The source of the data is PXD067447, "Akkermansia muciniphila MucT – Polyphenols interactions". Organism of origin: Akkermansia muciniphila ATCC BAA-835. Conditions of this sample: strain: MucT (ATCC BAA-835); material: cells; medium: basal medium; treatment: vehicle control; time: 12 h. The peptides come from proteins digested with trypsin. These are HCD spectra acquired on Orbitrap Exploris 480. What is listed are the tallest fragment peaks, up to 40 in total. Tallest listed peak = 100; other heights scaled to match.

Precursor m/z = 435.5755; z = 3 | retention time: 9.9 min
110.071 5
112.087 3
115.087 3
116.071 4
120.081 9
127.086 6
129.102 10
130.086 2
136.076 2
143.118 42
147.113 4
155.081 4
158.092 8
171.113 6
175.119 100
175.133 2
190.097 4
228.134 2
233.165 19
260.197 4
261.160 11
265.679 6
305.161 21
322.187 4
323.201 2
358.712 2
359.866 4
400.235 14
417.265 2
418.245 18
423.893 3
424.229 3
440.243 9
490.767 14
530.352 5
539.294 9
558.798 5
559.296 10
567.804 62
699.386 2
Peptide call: GIGPTYADKARR
Estimated probability: 99%
Lower-ranked matches: none
Modifications: none
Calculated mass: 1303.6997 Da
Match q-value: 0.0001
From protein: Adenylosuccinate synthetase (purA, B2UPQ6)
Position in protein: 132-143
Organism: Akkermansia muciniphila
Neutral mass: 1303.705 Da
Residues whose order the peaks leave open: G1-I2, A7-D8, K9-R11
Labelled peaks:
ion	m/z
immonium R-NH3	112.09
GP-CO internal	127.09
immonium Y	136.08
a2+	143.12
GP internal	155.08
y1-NH3+	158.09
b2+	171.11
y1+	175.12
b3+	228.13
y4++	265.68
y6++	358.71
y9+++	359.87
y7++	440.24
y8++	490.77
y4+	530.35
y9++	539.29
y10-H2O++	558.80
y10-NH3++	559.30
y10++	567.80
y6-NH3+	699.39